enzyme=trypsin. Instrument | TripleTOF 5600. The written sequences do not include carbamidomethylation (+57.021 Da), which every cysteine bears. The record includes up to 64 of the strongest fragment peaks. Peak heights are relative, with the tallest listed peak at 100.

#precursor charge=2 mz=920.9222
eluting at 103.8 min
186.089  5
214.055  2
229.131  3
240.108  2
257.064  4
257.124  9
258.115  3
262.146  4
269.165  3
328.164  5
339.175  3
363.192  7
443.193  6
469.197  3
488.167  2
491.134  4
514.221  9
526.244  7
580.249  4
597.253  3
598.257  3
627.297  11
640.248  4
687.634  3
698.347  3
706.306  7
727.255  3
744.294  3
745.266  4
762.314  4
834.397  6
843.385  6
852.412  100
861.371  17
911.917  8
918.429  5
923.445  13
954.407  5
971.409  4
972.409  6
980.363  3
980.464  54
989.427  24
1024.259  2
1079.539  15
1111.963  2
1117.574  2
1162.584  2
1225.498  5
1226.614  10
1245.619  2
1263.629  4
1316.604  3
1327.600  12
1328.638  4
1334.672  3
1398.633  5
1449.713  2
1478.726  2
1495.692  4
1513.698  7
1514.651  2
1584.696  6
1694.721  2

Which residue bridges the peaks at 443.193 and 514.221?
The match is alanine (A): gap 71.028, residue mass 71.037.

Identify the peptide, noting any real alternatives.
NAAADATM(ox)VGAPGATYTDK (confidence 99%)

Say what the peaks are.
- 186.089: b2
- 229.131: a3
- 257.124: b3
- 328.164: b4
- 363.192: y3
- 443.193: b5
- 514.221: b6
- 526.244: y4
- 597.253: b7-H2O
- 598.257: b7-NH3
- 627.297: y5
- 698.347: y6
- 744.294: b8-H2O
- 762.314: b8
- 834.397: y8-H2O
- 852.412: y8
- 861.371: b9
- 911.917: parent-H2O++
- 923.445: y9
- 971.409: b11-H2O
- 972.409: b11-NH3
- 980.464: y10
- 989.427: b11
- 1079.539: y11
- 1327.600: y13
- 1398.633: y14
- 1495.692: y15-H2O
- 1513.698: y15
- 1584.696: y16
- 1694.721: b18

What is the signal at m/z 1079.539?
The ion at m/z 1079.539 is y11, corresponding to the last 11 residues (VGAPGATYTDK), charge 1+.

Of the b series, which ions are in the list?
b2, b3, b4, b5, b6, b8, b9, b11 and b18.